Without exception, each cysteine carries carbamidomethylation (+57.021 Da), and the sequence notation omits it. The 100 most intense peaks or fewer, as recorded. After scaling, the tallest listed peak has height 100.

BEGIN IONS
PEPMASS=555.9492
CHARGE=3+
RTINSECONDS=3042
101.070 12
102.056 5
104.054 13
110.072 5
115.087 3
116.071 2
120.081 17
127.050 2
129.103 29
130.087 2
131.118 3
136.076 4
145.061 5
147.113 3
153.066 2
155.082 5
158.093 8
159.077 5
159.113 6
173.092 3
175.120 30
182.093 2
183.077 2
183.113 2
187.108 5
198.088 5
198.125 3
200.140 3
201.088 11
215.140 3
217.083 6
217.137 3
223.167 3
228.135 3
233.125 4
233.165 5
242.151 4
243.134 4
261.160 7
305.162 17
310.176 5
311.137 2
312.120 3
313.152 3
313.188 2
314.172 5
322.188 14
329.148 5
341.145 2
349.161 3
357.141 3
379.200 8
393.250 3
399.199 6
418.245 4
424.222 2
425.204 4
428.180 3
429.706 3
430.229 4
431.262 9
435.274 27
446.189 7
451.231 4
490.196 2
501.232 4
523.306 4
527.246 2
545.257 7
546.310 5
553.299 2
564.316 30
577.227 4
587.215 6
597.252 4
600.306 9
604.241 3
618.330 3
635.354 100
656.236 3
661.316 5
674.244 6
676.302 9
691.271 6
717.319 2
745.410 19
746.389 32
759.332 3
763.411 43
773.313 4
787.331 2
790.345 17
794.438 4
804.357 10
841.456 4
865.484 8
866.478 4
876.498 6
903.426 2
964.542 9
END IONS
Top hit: VSKDDMNLQAELFR, almost certain
Modified residues: none
Molecular formula: C71H116N20O24S
Intensity explained: 64%
Measured neutral mass: 1664.826 Da
Matched peaks: 101.070 (imm. Q), 102.056 (imm. E), 104.054 (imm. M), 120.081 (imm. F), 158.093 (y1-NH3), 159.113 (a2), 173.092 (internal-AE-CO), 175.120 (y1), 183.077 (internal-AE-H2O), 187.108 (b2), 200.140 (internal-NL-CO), 201.088 (internal-AE), 215.140 (internal-EL-CO), 228.135 (internal-NL), 233.165 (internal-LF-CO), 242.151 (internal-LQ), 243.134 (internal-EL), 261.160 (internal-LF), 305.162 (y2-NH3), 311.137 (internal-QAE-H2O), 313.188 (internal-LQA), 314.172 (internal-AEL), 322.188 (y2), 329.148 (internal-QAE), 418.245 (y3-NH3), 430.229 (b4), 435.274 (y3), 446.189 (internal-SKDD), 490.196 (internal-KDDM), 527.246 (b5-H2O), 545.257 (b5), 546.310 (y4-H2O), 564.316 (y4), 618.330 (y5-NH3), 635.354 (y5), 676.302 (b6), 746.389 (y6-NH3), 763.411 (y6), 773.313 (b7-NH3), 790.345 (b7), 876.498 (y7), 903.426 (b8)

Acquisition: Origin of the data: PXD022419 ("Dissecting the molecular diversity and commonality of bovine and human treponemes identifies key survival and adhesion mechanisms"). Sample details: material: cell pellet. Protein digestion was performed with trypsin. What were the spectra measured on? Q Exactive.